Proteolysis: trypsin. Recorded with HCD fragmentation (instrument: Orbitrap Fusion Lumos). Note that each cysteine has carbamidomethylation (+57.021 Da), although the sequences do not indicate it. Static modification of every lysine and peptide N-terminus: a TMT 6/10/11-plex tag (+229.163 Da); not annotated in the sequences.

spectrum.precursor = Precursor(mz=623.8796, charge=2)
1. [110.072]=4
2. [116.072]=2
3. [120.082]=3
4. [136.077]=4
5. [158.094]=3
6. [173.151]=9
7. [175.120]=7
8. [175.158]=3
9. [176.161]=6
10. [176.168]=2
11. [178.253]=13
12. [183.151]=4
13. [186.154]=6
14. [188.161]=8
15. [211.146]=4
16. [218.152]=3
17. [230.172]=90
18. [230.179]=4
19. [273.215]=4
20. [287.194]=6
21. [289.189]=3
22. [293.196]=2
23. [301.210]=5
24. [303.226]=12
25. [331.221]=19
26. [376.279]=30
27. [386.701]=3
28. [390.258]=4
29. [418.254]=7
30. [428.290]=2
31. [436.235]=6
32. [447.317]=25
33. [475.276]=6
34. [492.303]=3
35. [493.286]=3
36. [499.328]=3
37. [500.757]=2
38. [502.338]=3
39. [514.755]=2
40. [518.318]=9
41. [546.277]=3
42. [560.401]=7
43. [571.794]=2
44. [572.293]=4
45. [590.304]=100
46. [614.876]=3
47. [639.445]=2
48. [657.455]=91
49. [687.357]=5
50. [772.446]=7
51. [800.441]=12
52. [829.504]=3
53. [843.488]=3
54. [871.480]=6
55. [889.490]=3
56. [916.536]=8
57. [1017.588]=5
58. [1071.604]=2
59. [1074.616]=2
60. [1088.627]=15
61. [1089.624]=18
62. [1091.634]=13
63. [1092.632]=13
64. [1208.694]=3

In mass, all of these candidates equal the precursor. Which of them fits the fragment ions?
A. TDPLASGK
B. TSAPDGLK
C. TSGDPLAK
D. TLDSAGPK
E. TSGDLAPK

C fits best. b and y ions with a match: 4 for A, 6 for B, 13 for C, 4 for D and 9 for E.

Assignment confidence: 99%
Peak identities:
ion	m/z
b4	590.304
y4	657.455
cleaved tag	230.172
y1	376.279
y2	447.317
b1	331.221
a1	303.226
b6	800.441
y7	916.536
b2	418.254
y3	560.401
a6	772.446
b7	871.480
b3	475.276
b5	687.357
int PL-CO	183.151
b4-H2O	572.293
a2	390.258
int PL	211.146
prec-H2O^2+	614.876
a7	843.488
y6	829.504
y4-H2O	639.445